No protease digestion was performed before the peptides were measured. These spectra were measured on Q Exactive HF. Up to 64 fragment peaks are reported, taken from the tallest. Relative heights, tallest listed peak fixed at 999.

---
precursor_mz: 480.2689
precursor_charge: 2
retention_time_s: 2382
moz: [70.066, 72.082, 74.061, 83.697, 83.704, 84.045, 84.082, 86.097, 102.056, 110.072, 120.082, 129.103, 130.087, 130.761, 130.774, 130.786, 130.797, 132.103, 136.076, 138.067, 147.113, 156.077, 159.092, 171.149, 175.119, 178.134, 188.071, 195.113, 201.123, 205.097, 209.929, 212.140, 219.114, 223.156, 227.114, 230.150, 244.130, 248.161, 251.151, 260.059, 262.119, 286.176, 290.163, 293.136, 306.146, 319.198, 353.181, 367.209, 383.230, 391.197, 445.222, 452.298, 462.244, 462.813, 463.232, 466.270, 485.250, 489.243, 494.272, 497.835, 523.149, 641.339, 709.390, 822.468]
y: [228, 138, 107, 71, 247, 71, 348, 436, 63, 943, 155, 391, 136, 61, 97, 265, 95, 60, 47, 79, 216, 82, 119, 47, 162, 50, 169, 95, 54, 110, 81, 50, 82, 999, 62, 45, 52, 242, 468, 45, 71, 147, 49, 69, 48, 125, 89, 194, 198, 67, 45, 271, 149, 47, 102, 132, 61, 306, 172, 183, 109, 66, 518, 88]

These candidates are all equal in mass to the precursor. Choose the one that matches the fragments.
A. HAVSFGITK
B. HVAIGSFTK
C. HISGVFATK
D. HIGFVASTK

C, HISGVFATK. Matched fragment ions of the b and y series: 3 for A, 3 for B, 9 for C and 5 for D.

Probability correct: 0.99
Labelled peaks:
| m/z | ion |
|---|---|
| 223.156 | a2 |
| 110.072 | immonium H |
| 709.390 | y7 |
| 251.151 | b2 |
| 86.097 | immonium L/I |
| 129.103 | y1-H2O |
| 84.082 | immonium K-NH3 |
| 248.161 | y2 |
| 147.113 | y1 |
| 494.272 | b5 |
| 120.082 | immonium F |
| 72.082 | immonium V |
| 130.087 | y1-NH3 |
| 466.270 | y4 |
| 319.198 | y3 |
| 74.061 | immonium T |
| 822.468 | y8 |
| 219.114 | int. FA |
| 391.197 | int. SGVF |
| 641.339 | b6 |
| 201.123 | int. IS |
| 244.130 | int. SGV |
| 230.150 | y2-H2O |